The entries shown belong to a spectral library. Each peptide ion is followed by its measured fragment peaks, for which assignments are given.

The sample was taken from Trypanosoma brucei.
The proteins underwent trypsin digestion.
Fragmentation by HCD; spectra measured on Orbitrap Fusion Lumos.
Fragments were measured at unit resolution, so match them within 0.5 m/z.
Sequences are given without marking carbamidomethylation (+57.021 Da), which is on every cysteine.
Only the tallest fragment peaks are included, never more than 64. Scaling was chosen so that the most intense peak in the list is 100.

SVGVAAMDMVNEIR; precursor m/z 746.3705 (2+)
129.16 → 27
130.16 → 14
136.16 → 21
143.18 → 6
147.21 → 7
157.10 → 14 (y1-H2O)
159.21 → 58 (a2)
171.20 → 6
175.15 → 24 (y1)
183.17 → 7
185.17 → 7
187.19 → 37 (b2)
200.20 → 19
216.14 → 7 (a3)
228.21 → 24
244.21 → 62 (b3)
245.20 → 7
270.19 → 6 (y2-H2O)
271.26 → 6 (y2-NH3)
279.17 → 7
285.17 → 6
288.28 → 21 (y2)
297.20 → 13
298.20 → 7
299.18 → 9
315.27 → 32 (a4)
316.25 → 6
325.26 → 9 (b4-H2O)
331.23 → 10
341.24 → 7
343.23 → 12 (b4)
348.22 → 7
368.25 → 10
369.30 → 6
386.29 → 9 (a5)
396.32 → 13 (b5-H2O)
414.28 → 8 (b5)
417.40 → 6 (y3)
420.33 → 6
467.32 → 7 (b6-H2O)
507.35 → 7
514.34 → 6 (y4-NH3)
531.32 → 16 (y4)
600.26 → 6
606.42 → 6
620.33 → 7
630.41 → 14 (y5)
636.35 → 7
654.34 → 7
728.46 → 10
761.51 → 41 (y6)
762.53 → 12 (y6+i)
786.54 → 7
863.53 → 6
876.51 → 43 (y7)
877.48 → 15 (y7+i)
1007.58 → 48 (y8)
1008.54 → 20 (y8+i)
1078.61 → 66 (y9)
1079.59 → 30 (y9+i)
1149.66 → 100 (y10)
1150.66 → 48 (y10+i)
1305.69 → 30 (y12)
1306.70 → 17 (y12+i)
Probability correct: 99%

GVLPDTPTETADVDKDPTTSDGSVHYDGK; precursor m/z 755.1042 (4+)
157.08 → 45 (b2)
158.03 → 20
171.16 → 25
175.14 → 22
185.08 → 37
187.17 → 25 (y2-NH3)
199.12 → 24
204.25 → 42 (y2)
205.15 → 26
213.14 → 100
221.21 → 19
223.20 → 35
225.22 → 25
270.18 → 37 (b3)
297.18 → 24
301.15 → 25 (y3-H2O)
314.17 → 72
315.19 → 19
361.23 → 19
431.39 → 20
482.26 → 40 (y4 or b5)
560.33 → 24
583.45 → 22 (y11(2+) or b6)
615.41 → 19
619.37 → 46 (y5)
620.26 → 20 (y5+i)
627.39 → 28
633.93 → 21 (y12(2+))
641.44 → 19
645.34 → 20
659.44 → 32
673.45 → 26
682.56 → 47 (y13(2+))
683.51 → 32
691.33 → 20
693.33 → 28
704.52 → 21
711.43 → 22
714.38 → 22
719.37 → 27
720.37 → 19
723.54 → 20
727.47 → 51
737.42 → 73
738.37 → 24
745.67 → 39
746.53 → 41 (y21(3+))
804.50 → 19
812.66 → 36 (y23(3+))
862.44 → 42 (y8)
863.53 → 19 (y8+i)
911.63 → 21
968.70 → 21 (y18(2+) or b19-H2O(2+))
977.52 → 20 (y9)
1054.70 → 27 (y20(2+))
1064.59 → 35 (y10)
1072.53 → 31
1116.86 → 20
1160.63 → 23 (y22-H2O(2+))
1165.62 → 24 (y11)
1218.32 → 55 (y23(2+))
1219.31 → 20
1363.75 → 64 (y13)
1364.72 → 42 (y13+i)
Probability correct: 99%

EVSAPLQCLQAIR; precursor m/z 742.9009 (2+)
129.26 → 9
130.20 → 8
131.23 → 8
136.19 → 25
147.22 → 9
159.19 → 9
169.17 → 6
173.21 → 10
175.22 → 15 (y1)
183.22 → 25
185.24 → 5
201.23 → 38 (a2)
211.23 → 22 (b2-H2O)
228.28 → 7
229.23 → 15 (b2)
233.22 → 6
240.21 → 6
242.26 → 10
256.19 → 5
258.24 → 6
270.20 → 6 (y2-H2O)
274.19 → 7
279.22 → 26
280.22 → 17
282.24 → 6
288.25 → 8
298.28 → 23 (b3-H2O)
299.22 → 6
300.24 → 6
316.28 → 10 (b3)
323.21 → 7
339.31 → 11
348.19 → 7
351.26 → 7
357.25 → 7
359.32 → 13 (y3)
369.24 → 9 (b4-H2O)
376.27 → 6
385.25 → 7
402.31 → 6
404.31 → 6
436.05 → 7
487.37 → 10 (y4)
541.50 → 8
550.01 → 36 (y9(2+))
585.49 → 7 (y10(2+))
600.52 → 9 (y5)
633.36 → 9
724.35 → 6
725.34 → 7 (b7)
760.52 → 27 (y6)
761.51 → 8 (y6+i)
804.54 → 8
871.49 → 7 (y7-NH3)
888.62 → 35 (y7)
889.60 → 10 (y7+i)
1001.62 → 16 (y8)
1002.63 → 7 (y8+i)
1081.67 → 6 (y9-NH3)
1098.71 → 100 (y9)
1099.67 → 50 (y9+i)
1169.77 → 8 (y10)
1256.79 → 22 (y11)
1257.77 → 14 (y11+i)
Probability correct: 99%

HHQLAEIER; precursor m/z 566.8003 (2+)
110.18 → 100
111.18 → 6
129.27 → 24
130.22 → 9
136.18 → 8
147.21 → 8
155.13 → 12
158.16 → 6 (y1-NH3)
175.23 → 49 (y1)
201.21 → 5
202.19 → 14
212.19 → 5
214.22 → 5
226.24 → 9
247.21 → 17 (a2)
248.20 → 5
249.21 → 9
257.28 → 6 (b2-H2O)
258.17 → 43
259.13 → 5
266.17 → 15
275.16 → 54 (b2)
276.15 → 8
296.21 → 5
297.17 → 5
301.29 → 7
322.22 → 5
338.23 → 5
340.22 → 7
372.32 → 16
373.31 → 5
379.29 → 5
385.27 → 20 (b3-H2O)
386.23 → 5
403.24 → 5 (b3)
417.33 → 13 (y3)
451.31 → 8
465.48 → 10
481.05 → 26
498.57 → 66 (y8(2+))
502.46 → 5
516.29 → 6 (b4)
540.28 → 5
546.37 → 7 (y4)
548.48 → 6
549.41 → 26
550.15 → 10
557.68 → 16 (prec-H2O(2+))
558.47 → 13
617.41 → 21 (y5)
618.42 → 7 (y5+i)
629.45 → 7
662.40 → 8
730.51 → 53 (y6)
731.45 → 19 (y6+i)
790.55 → 5
792.46 → 7
840.60 → 13 (y7-H2O)
841.53 → 22 (y7-NH3)
842.50 → 8 (y7-NH3+i)
858.57 → 96 (y7)
859.51 → 45 (y7+i)
995.60 → 31 (y8)
996.61 → 18 (y8+i)
Probability correct: 99%